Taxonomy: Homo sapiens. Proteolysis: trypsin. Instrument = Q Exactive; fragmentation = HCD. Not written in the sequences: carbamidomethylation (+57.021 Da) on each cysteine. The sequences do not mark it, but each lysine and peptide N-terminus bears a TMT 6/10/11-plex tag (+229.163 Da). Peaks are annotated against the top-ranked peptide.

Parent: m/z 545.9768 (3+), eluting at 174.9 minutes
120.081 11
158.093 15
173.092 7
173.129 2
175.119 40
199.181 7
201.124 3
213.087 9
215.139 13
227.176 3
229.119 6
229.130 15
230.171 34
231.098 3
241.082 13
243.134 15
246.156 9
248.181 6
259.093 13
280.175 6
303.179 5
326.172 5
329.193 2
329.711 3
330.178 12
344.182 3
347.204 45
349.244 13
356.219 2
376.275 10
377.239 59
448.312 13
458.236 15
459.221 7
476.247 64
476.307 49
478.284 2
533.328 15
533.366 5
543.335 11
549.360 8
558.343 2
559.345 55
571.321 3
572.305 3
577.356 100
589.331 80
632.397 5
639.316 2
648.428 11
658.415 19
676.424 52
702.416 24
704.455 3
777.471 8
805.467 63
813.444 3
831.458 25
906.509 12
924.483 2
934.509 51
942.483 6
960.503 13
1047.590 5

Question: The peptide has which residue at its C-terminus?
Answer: R (arginine).

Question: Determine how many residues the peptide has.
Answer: 12 residues in total.

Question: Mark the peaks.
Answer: 577.356 = b_3, 589.331 = y_5, 476.247 = y_4, 805.467 = b_5, 377.239 = b_1, 559.345 = b_3-H2O, 676.424 = b_4, 934.509 = b_6, 476.307 = b_2, 347.204 = y_3, 175.119 = y_1, 230.171 = whole tag, 831.458 = y_7, 702.416 = y_6, 658.415 = b_4-H2O, 458.236 = y_4-H2O, 158.093 = y_1-NH3, 229.130 = y_2-NH3, 243.134 = int EL, 259.093 = int EE, 448.312 = a_2, 241.082 = int EE-H2O, 349.244 = a_1, 960.503 = y_8, 215.139 = int EL-CO, 330.178 = y_3-NH3, 906.509 = a_6, 648.428 = a_4, 120.081 = Imm-F, 246.156 = y_2, 213.087 = int ET-H2O, 777.471 = a_5, 549.360 = a_3, 173.092 = int TA, 199.181 = int LL-CO, 459.221 = y_4-NH3, 942.483 = y_8-H2O, 229.119 = int VE, 1047.590 = b_7, 326.172 = int LET-H2O, 231.098 = int ET, 813.444 = y_7-H2O, 571.321 = y_5-H2O, 344.182 = int LET, 201.124 = int VT, 227.176 = int LL, 572.305 = y_5-NH3, 356.219 = int ELL, 173.129 = int VT-CO, 329.193 = y_3-H2O

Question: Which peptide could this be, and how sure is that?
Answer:
#1 FVTVEELLETAR: almost certain